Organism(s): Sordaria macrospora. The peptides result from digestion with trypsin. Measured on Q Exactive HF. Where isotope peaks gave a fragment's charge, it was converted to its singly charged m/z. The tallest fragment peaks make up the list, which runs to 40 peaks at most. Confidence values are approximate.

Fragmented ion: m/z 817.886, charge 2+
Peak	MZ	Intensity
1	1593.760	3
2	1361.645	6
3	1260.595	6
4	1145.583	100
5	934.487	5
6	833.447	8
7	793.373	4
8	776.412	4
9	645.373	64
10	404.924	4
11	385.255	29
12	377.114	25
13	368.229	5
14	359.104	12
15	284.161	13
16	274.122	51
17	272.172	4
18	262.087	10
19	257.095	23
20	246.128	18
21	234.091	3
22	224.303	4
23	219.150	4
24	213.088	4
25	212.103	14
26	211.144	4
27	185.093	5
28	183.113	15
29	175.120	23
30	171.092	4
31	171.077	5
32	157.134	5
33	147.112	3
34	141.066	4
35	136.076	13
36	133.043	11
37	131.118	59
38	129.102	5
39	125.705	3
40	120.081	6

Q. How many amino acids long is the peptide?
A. Length: 14 residues.

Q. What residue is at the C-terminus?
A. Residue: arginine (R).

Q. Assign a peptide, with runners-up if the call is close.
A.
  IC(cam)TDPNTGMPYPLR (near certain, 99%)

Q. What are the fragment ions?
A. y1 at 175.12 | y3 at 385.26 | y5 at 645.37 | y6 at 776.41 | y7 at 833.45 | y8 at 934.49 | y10 at 1145.58 | y11 at 1260.60 | y12 at 1361.65 | b2 at 274.12 | y3-NH3 at 368.23 | a2 at 246.13 | int. DP-CO at 185.09 | int. PL at 211.14 | int. PN at 212.10 | int. DP at 213.09 | int. C(cam)T-CO at 234.09 | int. C(cam)T at 262.09 | int. C(cam)TD-H2O at 359.10 | int. C(cam)TD at 377.11 | Imm-C(cam) at 133.04 | Imm-Y at 136.08

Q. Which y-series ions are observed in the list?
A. y1, y3, y5, y6, y7, y8, y10, y11 and y12.

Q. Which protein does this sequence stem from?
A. Biotin carboxylase (SMACR_09567, A0A8S8ZG96), residues 1446 to 1459.